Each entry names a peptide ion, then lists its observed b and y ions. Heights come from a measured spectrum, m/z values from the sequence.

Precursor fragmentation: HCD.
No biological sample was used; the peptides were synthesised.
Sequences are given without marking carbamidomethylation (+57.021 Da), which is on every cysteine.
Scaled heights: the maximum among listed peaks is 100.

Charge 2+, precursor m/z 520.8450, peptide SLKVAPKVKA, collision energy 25
201.12 11 b2
218.15 34 y2
317.22 8 y3
329.22 14 b3
412.27 9 b8++
420.79 100 y8++
428.29 37 b4
476.32 91 b9++
477.33 6 y9++
499.32 25 b5
542.37 31 y5
613.40 53 y6
712.47 57 y7
823.54 25 b8
840.57 19 y8

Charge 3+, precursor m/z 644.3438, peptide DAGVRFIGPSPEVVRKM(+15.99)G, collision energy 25
187.07 8 b2
223.07 5 y2
244.09 4 b3
343.16 3 b4
351.17 3 y3
353.21 9 y6++
408.72 3 b8++
457.25 9 b9++
466.26 100 y8++
499.26 3 b5
500.76 9 b10++
507.27 4 y4
549.29 4 b11++
558.30 17 y10++
586.81 20 y11++
606.34 43 y5
613.81 5 b12++
646.33 4 b6
663.35 3 b13++
705.41 13 y6
716.88 3 y13++
759.41 20 b7
790.93 3 b15++
794.94 4 y14++
816.44 31 b8
834.45 12 y7
854.98 12 b16++
872.98 14 y16++
931.50 39 y8
1000.52 39 b10
1018.53 6 y9
1226.62 3 b12

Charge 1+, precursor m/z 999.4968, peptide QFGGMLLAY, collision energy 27
182.08 5 y1
253.12 10 y2
276.13 16 b2
333.16 8 b3
366.20 7 y3
390.18 22 b4
479.29 6 y4
521.22 61 b5
634.30 100 b6
724.37 5 y7
747.39 66 b7
818.42 52 b8
871.44 3 y8

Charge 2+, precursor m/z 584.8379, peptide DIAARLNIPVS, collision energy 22
106.05 1 y1
205.12 1 y2
229.12 5 b2
300.16 2 b3
302.17 61 y3
371.19 1 b4
377.71 2 b7++
415.26 3 y4
434.26 10 b8++
470.78 1 y9++
482.78 31 b9++
527.29 1 b5
532.32 10 b10++
640.38 1 b6
642.38 1 y6
754.42 7 b7
798.48 1 y7
867.50 100 b8
869.52 3 y8
940.56 10 y9
1063.63 2 b10

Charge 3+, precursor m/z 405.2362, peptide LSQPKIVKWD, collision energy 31
134.04 6 y1
201.12 7 b2
320.12 37 y2
394.74 6 y6++
443.26 100 y7++
448.22 46 y3
547.29 30 y4
550.81 38 y9++
554.33 19 b5
660.37 29 y5
788.47 20 y6
885.52 91 y7

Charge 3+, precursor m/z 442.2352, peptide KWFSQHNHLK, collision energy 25
147.11 29 y1
256.15 1 y4++
260.20 14 y2
315.18 3 b2
324.68 12 y5++
388.71 1 y6++
397.26 7 y3
407.70 5 b6++
432.23 17 y7++
462.25 2 b3
464.72 3 b7++
505.76 57 y8++
511.30 18 y4
533.25 23 b8++
549.28 3 b4
589.80 22 b9++
598.80 100 y9++
648.36 10 y5
677.34 3 b5
776.42 2 y6
814.40 1 b6
863.45 9 y7
928.44 1 b7
1010.52 2 y8
1065.50 1 b8

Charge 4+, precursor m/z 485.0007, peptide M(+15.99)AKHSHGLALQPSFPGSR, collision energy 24
175.12 1 y1
208.62 22 y4++
282.15 2 y5++
317.16 1 b9+++
319.17 5 y3
354.86 1 b10+++
374.19 17 y7++
397.54 7 b11+++
416.23 57 y4
429.89 1 b12+++
438.22 2 y8++
439.72 4 b8++
458.90 1 b13+++
475.24 26 b9++
485.26 100 y14+++
531.78 36 b10++
563.29 20 y5
595.81 52 b11++
650.33 7 y6
687.85 6 b13++
747.38 28 y7
761.39 3 b14++

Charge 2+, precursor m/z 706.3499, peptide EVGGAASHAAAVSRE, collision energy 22
229.12 6 b2
304.16 4 y2
343.16 2 b4
391.19 31 y3
414.20 10 b5
420.72 4 y8++
464.24 4 y9++
485.24 10 b6
490.26 15 y4
499.75 9 y10++
535.27 7 y11++
561.30 15 y5
563.78 13 y12++
572.27 10 b7
592.29 100 y13++
632.34 28 y6
632.82 26 b14++
641.83 32 y14++
703.37 29 y7
709.33 17 b8
780.36 16 b9
840.43 24 y8
851.40 10 b10
922.44 9 b11
927.46 26 y9
998.50 15 y10
1021.51 15 b12
1069.54 3 y11
1108.54 2 b13
1183.58 11 y13

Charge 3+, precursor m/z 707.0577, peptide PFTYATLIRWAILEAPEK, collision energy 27
147.11 10 y1
245.13 37 b2
346.18 15 b3
373.21 25 y3
444.25 15 y4
573.29 6 y5
580.28 4 b5
660.86 8 b11++
686.37 9 y6
770.45 14 y13++
805.97 21 y14++
870.49 11 y8
887.50 28 y15++
938.02 100 y16++
1011.56 44 y17++
1056.57 11 y9

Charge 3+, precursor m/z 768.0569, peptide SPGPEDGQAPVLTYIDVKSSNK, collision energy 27
147.11 13 y1
185.09 17 b2
242.11 10 b3
261.16 7 y2
331.70 10 y6++
348.19 4 y3
389.21 7 y7++
435.22 32 y4
445.75 14 y8++
468.21 4 b5
527.28 28 y9++
563.31 23 y5
577.81 34 y10++
583.24 11 b6
634.35 26 y11++
662.38 29 y6
732.41 40 y13++
777.41 74 y7
831.96 7 y15++
839.35 100 b9
860.47 13 y16++
890.49 65 y8
917.98 8 y17++
1031.03 11 y19++
1035.47 56 b11
1053.56 52 y9
1059.54 16 y20++
1148.56 14 b12
1154.61 46 y10
1249.61 9 b13
1267.69 20 y11
1412.67 4 b14
1463.81 9 y13

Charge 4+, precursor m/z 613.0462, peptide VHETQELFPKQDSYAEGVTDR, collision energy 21
175.12 6 y1
237.13 3 b2
245.63 4 y4++
274.15 5 y5++
290.15 7 y2
338.67 9 y6++
374.19 13 y7++
391.19 44 y3
419.21 11 b7++
490.26 19 y4
492.74 9 b8++
513.92 5 b13+++
547.28 100 y5
568.27 3 b14+++
591.95 18 b15+++
595.28 7 b5
653.97 7 b17+++
676.33 47 y6
720.68 3 b19+++
724.33 12 b6
726.86 5 b12++
733.35 11 y13++
747.36 20 y7
770.38 48 b13++
806.88 4 y14++
837.41 19 b7
851.91 46 b14++
887.43 30 b15++
951.95 6 b16++
980.46 14 b17++
984.48 28 b8

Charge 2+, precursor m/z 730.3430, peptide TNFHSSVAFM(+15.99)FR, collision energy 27
175.12 9 y1
216.10 51 b2
322.19 7 y2
363.17 16 b3
469.22 8 y3
496.24 1 b9++
500.23 49 b4
549.26 89 y9++
569.75 1 b10++
587.26 32 b5
616.29 17 y4
622.80 49 y10++
674.29 9 b6
679.82 13 y11++
687.33 41 y5
773.36 11 b7
786.40 18 y6
844.39 11 b8
873.43 43 y7
960.46 100 y8
991.46 5 b9
1097.52 30 y9
1138.50 3 b10
1244.59 7 y10
1285.57 1 b11